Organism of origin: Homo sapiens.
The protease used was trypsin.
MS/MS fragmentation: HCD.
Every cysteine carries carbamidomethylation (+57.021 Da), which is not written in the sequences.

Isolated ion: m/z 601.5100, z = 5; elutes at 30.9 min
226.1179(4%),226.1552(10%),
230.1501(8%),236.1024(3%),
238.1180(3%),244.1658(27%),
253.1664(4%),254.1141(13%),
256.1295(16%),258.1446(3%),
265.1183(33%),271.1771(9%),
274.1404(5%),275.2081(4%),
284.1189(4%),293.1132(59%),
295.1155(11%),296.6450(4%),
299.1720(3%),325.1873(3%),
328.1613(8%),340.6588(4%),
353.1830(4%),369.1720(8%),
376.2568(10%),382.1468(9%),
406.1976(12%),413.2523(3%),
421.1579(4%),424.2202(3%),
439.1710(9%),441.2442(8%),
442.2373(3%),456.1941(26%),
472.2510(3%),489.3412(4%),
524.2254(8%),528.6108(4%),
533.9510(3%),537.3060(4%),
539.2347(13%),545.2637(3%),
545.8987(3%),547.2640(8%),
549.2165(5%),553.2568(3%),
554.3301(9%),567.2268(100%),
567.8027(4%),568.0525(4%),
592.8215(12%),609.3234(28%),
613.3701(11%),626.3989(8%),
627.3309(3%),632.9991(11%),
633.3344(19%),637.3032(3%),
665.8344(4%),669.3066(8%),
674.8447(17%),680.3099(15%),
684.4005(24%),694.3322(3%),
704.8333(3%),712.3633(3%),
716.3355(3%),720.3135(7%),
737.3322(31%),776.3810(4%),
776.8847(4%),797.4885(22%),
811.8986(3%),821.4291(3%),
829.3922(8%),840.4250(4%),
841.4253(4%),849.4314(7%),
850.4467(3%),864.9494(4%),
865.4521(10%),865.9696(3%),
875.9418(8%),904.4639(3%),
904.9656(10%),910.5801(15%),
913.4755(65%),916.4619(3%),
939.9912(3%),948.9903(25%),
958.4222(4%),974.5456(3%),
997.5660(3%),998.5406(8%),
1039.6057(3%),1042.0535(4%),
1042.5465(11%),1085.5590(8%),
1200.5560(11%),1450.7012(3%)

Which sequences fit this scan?
(+43.01)-GGHSGQLGPSSVAPSFRPEDELEHLTKK [0.90]

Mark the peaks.
y2: 275.2081
y3: 376.2568
y4: 489.3412
y5: 626.3989
y8: 997.5660
y13++: 821.4291
y14++: 864.9494
y15++: 913.4755
y15+++: 609.3234
y16++: 948.9903
y16+++: 632.9991
y17++: 998.5406
y18++: 1042.0535
y19++: 1085.5590
b3: 295.1155
b4: 382.1468
b5: 439.1710
b6: 567.2268
b6++: 284.1189
b7: 680.3099
b7++: 340.6588
b8: 737.3322
b8++: 369.1720
y15-H2O++: 904.4639
y15-NH3++: 904.9656
y16-H2O++: 939.9912
b5-H2O: 421.1579
b6-H2O: 549.2165
b8-NH3: 720.3135
b12-H2O++: 545.2637
a6: 539.2347
int TK: 230.1501
int APS-H2O: 238.1180
int APS: 256.1295
int SVA: 258.1446
int SSV: 274.1404
int GQL: 299.1720
y16+++ M+1: 633.3344

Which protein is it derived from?
Lipoma-preferred partner (LPP, Q93052), residues 372 to 399.

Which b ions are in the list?
b3, b4, b5, b6, b7 and b8.

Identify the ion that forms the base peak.
The ion observed at m/z 567.2268 is b6. It represents the first 6 residues (GGHSGQ), charge 1+.

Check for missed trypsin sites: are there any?
missed=1; after K27.